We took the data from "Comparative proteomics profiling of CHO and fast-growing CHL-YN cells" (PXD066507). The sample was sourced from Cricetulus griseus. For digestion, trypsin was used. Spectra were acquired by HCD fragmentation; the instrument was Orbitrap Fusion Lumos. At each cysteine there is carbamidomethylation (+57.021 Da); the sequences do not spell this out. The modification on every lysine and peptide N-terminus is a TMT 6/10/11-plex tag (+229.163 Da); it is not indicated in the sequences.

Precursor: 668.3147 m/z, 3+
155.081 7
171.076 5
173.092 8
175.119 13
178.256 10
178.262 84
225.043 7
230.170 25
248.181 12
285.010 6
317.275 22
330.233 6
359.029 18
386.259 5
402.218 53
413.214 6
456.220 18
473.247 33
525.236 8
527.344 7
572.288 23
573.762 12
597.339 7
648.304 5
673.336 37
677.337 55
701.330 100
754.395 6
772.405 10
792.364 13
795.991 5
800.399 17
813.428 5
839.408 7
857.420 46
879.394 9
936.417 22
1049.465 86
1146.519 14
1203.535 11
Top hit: GDP[+15.9949]GEVGPP[+15.9949]GSDGFP[+15.9949]GQR
Confidence in the match: 75%
Peaks accounted for: internal GP at 155.081; internal P[+15.9949]G at 171.076; y1 at 175.119; whole tag at 230.170; b2 at 402.218; y4-NH3 at 456.220; y4 at 473.247; y10^2+ at 525.236; b4 at 572.288; y11^2+ at 573.762; a5 at 673.336; y6 at 677.337; b5 at 701.330; a6 at 772.405; y7 at 792.364; b6 at 800.399; b7-H2O at 839.408; b7 at 857.420; y8 at 879.394; y9 at 936.417; y10 at 1049.465; y11 at 1146.519; y12 at 1203.535